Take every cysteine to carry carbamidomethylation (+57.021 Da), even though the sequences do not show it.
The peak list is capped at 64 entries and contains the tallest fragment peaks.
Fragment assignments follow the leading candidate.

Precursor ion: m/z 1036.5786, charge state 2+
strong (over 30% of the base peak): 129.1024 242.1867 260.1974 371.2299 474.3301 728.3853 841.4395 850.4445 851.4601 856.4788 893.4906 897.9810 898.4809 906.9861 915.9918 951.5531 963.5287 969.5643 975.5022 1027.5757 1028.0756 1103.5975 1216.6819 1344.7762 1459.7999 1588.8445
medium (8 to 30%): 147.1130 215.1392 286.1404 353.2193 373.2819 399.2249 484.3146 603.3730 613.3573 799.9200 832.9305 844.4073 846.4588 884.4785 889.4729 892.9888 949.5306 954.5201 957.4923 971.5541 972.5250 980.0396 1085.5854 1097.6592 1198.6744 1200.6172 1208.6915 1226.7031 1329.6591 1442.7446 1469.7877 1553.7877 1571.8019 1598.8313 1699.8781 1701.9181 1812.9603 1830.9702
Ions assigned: 147.1130: y1, 260.1974: y2, 373.2819: y3, 1459.7999: y12, 1701.9181: y14, 851.4601: y14++, 1830.9702: y15, 915.9918: y15++, 242.1867: b2, 371.2299: b3, 613.3573: b5, 1085.5854: b9, 1329.6591: b11, 1699.8781: b14, 850.4445: b14++, 1812.9603: b15, 906.9861: b15++, 963.5287: b16++, 129.1024: y1-H2O, 969.5643: y8-H2O, 1198.6744: y10-NH3, 353.2193: b3-H2O, 841.4395: b14-H2O++, 897.9810: b15-H2O++, 898.4809: b15-NH3++, 1027.5757: prec-H2O++, 1028.0756: prec-NH3++, 484.3146: KEIL internal
Best match: KIEEIIMDLEN(deam)KEILIK (good, 85%) / KIEIEIMDLEN(deam)KEILIK (speculative, 10%)
The order of two neighbouring residues is in doubt.
Mods: deamidation on N11
Formula: C93H162N20O30S
Monoisotopic mass: 2071.1486 Da
Measured neutral mass: 2071.143 Da

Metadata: Sample source (organism): Borreliella burgdorferi. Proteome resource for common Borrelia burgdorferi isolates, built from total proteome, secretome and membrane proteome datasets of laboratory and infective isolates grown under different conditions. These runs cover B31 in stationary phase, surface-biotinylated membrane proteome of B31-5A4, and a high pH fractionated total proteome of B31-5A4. The sample: run type: fraction series; strain: B31-5A4; extract: total proteome, high pH reversed-phase fractionation; fraction: fraction 13.